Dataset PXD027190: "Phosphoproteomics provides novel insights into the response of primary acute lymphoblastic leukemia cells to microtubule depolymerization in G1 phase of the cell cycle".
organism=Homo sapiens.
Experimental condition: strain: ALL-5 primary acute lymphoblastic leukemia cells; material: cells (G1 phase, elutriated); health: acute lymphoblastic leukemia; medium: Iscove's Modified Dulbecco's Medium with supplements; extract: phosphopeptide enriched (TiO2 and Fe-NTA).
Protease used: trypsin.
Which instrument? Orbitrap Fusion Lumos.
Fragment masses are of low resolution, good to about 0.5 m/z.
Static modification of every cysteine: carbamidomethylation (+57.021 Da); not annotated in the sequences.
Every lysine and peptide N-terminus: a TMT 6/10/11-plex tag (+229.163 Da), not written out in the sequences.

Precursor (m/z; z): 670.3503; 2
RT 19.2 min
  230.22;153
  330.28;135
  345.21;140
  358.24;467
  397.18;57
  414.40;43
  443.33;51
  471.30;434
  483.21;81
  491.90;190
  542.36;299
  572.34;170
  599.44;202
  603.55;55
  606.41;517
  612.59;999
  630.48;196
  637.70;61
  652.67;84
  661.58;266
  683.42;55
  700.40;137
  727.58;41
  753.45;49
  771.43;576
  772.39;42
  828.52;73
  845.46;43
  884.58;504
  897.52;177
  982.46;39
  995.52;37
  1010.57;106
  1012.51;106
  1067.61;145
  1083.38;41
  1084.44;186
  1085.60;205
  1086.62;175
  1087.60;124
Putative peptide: QLAQTGS[Phospho]LGR
Match confidence: 95%
Not ruled out: none close
Mods: phosphorylation on S7
Chemical formula: C50[13C]4H96N16[15N]O20P
Calculated mass: 1338.6860 Da
Mass error: +0.1 ppm
Bond coverage: 4 of 9
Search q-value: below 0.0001
Protein's organism: Homo sapiens
Order taken from the database: L2-A3, Q4-G6, L8-R10
Peak labels:
m/z 330.28: a1
m/z 345.21: y3
m/z 358.24: b1
m/z 414.40: y4-98
m/z 443.33: a2
m/z 471.30: b2 or y5-98
m/z 491.90: y9^2
m/z 542.36: b3
m/z 572.34: y6-98
m/z 661.58: precursor-18^2
m/z 700.40: y7-98
m/z 753.45: b5-18
m/z 771.43: b5 or y8-98
m/z 828.52: b6
m/z 884.58: y9-98
m/z 897.52: b7-98
m/z 982.46: y9
m/z 995.52: b7
m/z 1010.57: b8-98
m/z 1067.61: b9-98